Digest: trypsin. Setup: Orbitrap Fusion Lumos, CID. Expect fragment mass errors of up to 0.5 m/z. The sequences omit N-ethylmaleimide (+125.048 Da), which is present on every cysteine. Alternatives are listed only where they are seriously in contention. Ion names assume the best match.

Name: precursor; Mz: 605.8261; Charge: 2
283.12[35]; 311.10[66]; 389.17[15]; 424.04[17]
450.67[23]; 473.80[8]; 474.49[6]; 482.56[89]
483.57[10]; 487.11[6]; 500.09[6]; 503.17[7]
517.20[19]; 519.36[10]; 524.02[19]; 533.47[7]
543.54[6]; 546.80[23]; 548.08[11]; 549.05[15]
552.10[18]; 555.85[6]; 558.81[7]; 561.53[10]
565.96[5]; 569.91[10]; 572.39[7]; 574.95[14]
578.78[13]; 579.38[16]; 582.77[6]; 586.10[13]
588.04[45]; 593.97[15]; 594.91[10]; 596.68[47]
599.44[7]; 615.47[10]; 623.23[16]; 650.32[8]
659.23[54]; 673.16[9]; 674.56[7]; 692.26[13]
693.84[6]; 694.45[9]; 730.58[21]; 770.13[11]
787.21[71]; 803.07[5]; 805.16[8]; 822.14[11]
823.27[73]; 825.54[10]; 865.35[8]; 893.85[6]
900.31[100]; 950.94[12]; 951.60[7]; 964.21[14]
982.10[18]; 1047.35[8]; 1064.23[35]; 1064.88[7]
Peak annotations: [(389.17, "y3 +ELK"), (517.20, "y4 +Q"), (588.04, "y5 +A"), (659.23, "y6 +A"), (787.21, "y7 +Q"), (900.31, "y8 +I"), (450.67, "y8(2+)"), (311.10, "b2 +YF"), (424.04, "b3 +I"), (552.10, "b4 +Q"), (623.23, "b5 +A"), (822.14, "b7 +AQ"), (1064.23, "b9 +EL"), (500.09, "y4-NH3"), (805.16, "b7-NH3"), (283.12, "a2"), (524.02, "a4 or y9(2+)"), (1047.35, "y9 or b9-NH3"), (596.68, "p-H2O(2+)")]
What it could be:
* YFIQAAQELK (high, 99%)
Mods: none
Molecular formula: C57H87N13O16
Theoretical neutral mass: 1209.6394 Da
Precursor error: -1.4 ppm
Share of listed intensity explained: 51%
Bond coverage: 7 of 9
Measured neutral mass: 1209.638 Da
Order not fixed by the main ion series: Y1-F2, E8-L9